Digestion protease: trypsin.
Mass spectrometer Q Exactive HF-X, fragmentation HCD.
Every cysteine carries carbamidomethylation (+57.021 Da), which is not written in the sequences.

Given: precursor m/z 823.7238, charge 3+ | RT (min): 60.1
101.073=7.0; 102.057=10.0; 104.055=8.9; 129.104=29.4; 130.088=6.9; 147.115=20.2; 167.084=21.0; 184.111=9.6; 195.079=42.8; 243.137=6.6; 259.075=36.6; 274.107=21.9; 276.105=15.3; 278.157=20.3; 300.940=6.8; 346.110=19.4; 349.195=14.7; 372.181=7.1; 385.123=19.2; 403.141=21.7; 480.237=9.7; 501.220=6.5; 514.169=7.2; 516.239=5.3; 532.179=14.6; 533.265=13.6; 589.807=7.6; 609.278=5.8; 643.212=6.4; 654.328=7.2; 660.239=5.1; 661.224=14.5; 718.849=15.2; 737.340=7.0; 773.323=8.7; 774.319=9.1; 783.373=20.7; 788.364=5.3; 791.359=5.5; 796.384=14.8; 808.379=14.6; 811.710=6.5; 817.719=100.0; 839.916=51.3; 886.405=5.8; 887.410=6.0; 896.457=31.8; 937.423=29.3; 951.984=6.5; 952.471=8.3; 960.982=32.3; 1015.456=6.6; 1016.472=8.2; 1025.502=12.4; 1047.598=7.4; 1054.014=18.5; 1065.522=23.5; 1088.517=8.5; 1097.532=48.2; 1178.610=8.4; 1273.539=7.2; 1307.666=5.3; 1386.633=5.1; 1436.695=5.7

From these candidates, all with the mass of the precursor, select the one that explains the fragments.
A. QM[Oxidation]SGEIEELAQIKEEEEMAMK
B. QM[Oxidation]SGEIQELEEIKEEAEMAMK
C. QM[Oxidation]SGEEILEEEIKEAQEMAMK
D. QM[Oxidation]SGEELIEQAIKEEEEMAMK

Answer: C
Series b and y, matched ions: 13 for A, 10 for B, 23 for C and 15 for D.

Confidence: high
Fragment annotation:
m/z 147.115: y1
m/z 278.157: y2
m/z 349.195: y3
m/z 480.237: y4
m/z 609.278: y5
m/z 737.340: y6
m/z 808.379: y7
m/z 937.423: y8
m/z 1065.522: y9
m/z 533.265: y9^2
m/z 1178.610: y10
m/z 589.807: y10^2
m/z 654.328: y11^2
m/z 1436.695: y12
m/z 718.849: y12^2
m/z 783.373: y13^2
m/z 839.916: y14^2
m/z 896.457: y15^2
m/z 960.982: y16^2
m/z 1025.502: y17^2
m/z 1054.014: y18^2
m/z 1097.532: y19^2
m/z 276.105: b2
m/z 129.104: y1-18
m/z 130.088: y1-17
m/z 791.359: y7-17
m/z 951.984: y16-18^2
m/z 952.471: y16-17^2
m/z 1088.517: y19-18^2
m/z 259.075: b2-17
m/z 346.110: b3-17
m/z 532.179: b5-17
m/z 660.239: b6-18
m/z 661.224: b6-17
m/z 773.323: b7-18
m/z 886.405: b8-18
m/z 1015.456: b9-18
m/z 1273.539: b11-18
m/z 1386.633: b12-18
m/z 101.073: a1
m/z 817.719: precursor-18^3
m/z 243.137: int(EI)
m/z 274.107: int(SGE)
m/z 372.181: int(EEI)
m/z 102.057: immonium E
m/z 104.055: immonium M
m/z 887.410: b8-18 iso1